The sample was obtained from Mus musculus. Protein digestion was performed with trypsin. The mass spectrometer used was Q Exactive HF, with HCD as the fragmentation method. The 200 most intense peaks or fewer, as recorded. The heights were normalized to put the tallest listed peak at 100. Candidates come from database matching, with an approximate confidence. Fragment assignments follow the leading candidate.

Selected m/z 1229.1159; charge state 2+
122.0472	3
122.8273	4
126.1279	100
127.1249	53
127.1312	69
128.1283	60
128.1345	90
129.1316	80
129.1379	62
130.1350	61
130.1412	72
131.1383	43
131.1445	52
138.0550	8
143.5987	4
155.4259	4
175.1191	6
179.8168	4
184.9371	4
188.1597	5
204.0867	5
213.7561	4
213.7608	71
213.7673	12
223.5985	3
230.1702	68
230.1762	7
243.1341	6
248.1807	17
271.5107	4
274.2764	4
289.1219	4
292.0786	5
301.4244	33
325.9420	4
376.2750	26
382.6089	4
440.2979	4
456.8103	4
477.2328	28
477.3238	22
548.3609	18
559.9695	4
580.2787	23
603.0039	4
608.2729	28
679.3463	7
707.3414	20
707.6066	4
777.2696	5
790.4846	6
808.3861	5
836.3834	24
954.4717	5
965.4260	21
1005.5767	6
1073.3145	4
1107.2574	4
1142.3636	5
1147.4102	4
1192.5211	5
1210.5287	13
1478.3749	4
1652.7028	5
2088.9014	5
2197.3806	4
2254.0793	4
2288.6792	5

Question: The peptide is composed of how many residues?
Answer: Residues: 18.

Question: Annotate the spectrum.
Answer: 376.2750: y1, 477.3238: y2, 548.3609: y3, 790.4846: y5, 1005.5767: y7, 477.2328: b2, 608.2729: b3, 707.3414: b4, 836.3834: b5, 965.4260: b6, 1210.5287: b9, 1192.5211: b9-H2O, 580.2787: a3, 679.3463: a4, 808.3861: a5, 230.1702: tag ion, 126.1279: tag reporter, 127.1249: tag reporter, 127.1312: tag reporter, 128.1283: tag reporter, 128.1345: tag reporter, 129.1316: tag reporter, 129.1379: tag reporter, 130.1350: tag reporter, 130.1412: tag reporter, 131.1383: tag reporter, 131.1445: tag reporter

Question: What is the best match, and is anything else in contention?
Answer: [TMT6plex]-SC[Carbamidomethyl]MVEESGTLESQLEATK[TMT6plex]
How sure: near certain, 99%
Close rivals: -

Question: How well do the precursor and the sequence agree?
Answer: We calculate m/z 1229.1163, so the error is -0.3 ppm.